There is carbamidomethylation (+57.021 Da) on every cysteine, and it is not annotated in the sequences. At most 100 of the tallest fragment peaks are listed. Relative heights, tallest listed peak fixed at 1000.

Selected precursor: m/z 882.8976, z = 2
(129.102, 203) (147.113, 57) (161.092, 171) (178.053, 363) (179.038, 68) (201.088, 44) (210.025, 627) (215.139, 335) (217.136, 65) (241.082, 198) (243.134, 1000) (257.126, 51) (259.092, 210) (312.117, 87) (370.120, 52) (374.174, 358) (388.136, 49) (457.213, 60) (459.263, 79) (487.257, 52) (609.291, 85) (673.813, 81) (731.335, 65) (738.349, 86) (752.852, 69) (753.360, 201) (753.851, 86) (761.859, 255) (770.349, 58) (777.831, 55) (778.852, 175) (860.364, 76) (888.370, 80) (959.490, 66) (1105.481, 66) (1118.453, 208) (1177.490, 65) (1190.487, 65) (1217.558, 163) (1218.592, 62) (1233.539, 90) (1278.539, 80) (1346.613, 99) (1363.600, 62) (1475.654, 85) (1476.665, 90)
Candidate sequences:
* IEMLTGKGEEEEEEAA: secure, 99%
Mods: none
Chemical formula: C72H117N17O32S
Monoisotopic mass: 1763.7771 Da
Explained intensity: 43%
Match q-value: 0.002
Residues the ladder does not order: I1-E2, G6-E9
Interpreted peaks: y2 = 161.092, y11 = 1177.490, y12 = 1278.539, b2 = 243.134, b3 = 374.174, b4 = 487.257, b9 = 959.490, b11 = 1217.558, b11^2 = 609.291, b12 = 1346.613, b12^2 = 673.813, b13 = 1475.654, a2 = 215.139, a4 = 459.263, int(EEE) = 388.136, b13 13C = 1476.665

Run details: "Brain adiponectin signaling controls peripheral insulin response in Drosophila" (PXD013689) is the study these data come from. Species: Drosophila melanogaster. Anti-Myc µMACS immunoprecipitation from whole larval lysate, SDS elution, trypsin digestion, nanoLC-MS/MS on EASY-nLC 1000 with Q Exactive Plus; Mascot/Proline identification, spectral-count quantification with an edgeR negative-binomial test. Sample conditions: material: whole larvae lysate; extract: anti-Myc immunoprecipitation. Proteolytic enzyme: trypsin.